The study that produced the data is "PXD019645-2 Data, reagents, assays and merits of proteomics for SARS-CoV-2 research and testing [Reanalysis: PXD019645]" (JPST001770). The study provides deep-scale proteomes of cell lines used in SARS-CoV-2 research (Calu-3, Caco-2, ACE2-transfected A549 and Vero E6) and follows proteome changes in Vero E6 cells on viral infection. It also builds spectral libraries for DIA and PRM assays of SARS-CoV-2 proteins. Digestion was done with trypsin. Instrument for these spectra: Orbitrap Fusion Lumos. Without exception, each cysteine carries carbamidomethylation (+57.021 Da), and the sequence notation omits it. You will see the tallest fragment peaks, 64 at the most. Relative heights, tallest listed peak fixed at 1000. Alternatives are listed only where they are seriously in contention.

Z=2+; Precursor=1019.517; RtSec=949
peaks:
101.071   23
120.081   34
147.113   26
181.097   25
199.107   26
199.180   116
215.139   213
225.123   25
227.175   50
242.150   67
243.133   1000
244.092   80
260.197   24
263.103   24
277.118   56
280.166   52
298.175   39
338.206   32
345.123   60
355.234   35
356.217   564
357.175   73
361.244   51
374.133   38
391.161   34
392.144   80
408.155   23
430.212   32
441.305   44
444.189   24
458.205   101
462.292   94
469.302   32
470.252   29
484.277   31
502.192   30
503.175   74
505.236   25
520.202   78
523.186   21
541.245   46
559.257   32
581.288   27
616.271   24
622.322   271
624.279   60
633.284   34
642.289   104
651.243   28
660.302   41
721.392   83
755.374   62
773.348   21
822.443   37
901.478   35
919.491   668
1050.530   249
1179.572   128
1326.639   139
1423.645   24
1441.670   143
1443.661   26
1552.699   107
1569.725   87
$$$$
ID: IELIQDFEMPTVCTTIK (0.99)
PTMs: only the fixed ones; Intensity explained: 89%; Cleavages seen: 15 of 16; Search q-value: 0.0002; Neutral mass: 2037.019 Da
Assigned peaks:
Q immonium 101.071
F immonium 120.081
y1 147.113
internal PT-H2O 181.097
internal PT 199.107
internal LI-CO 199.180
a2 215.139
b2-H2O 225.123
internal LI 227.175
internal IQ 242.150
b2 243.133
internal QD 244.092
y2 260.197
internal DF 263.103
internal FE 277.118
internal PTV-H2O 280.166
internal PTV 298.175
b3-H2O 338.206
internal LIQ 355.234
b3 356.217
internal IQD 357.175
y3 361.244
internal DFE-H2O 374.133
internal QDF 391.161
internal DFE 392.144
internal FEM 408.155
a4 441.305
internal PTVC 458.205
y4 462.292
b4 469.302
internal ELIQ 484.277
internal QDFE 520.202
internal DFEM 523.186
internal PTVCT 559.257
y10-H2O²⁺ 581.288
y5 622.322
internal PTVCTT 660.302
y6 721.392
y7 822.443
y8-H2O 901.478
y8 919.491
y9 1050.530
y10 1179.572
y11 1326.639
y12-H2O 1423.645
y12 1441.670
y13-NH3 1552.699
y13 1569.725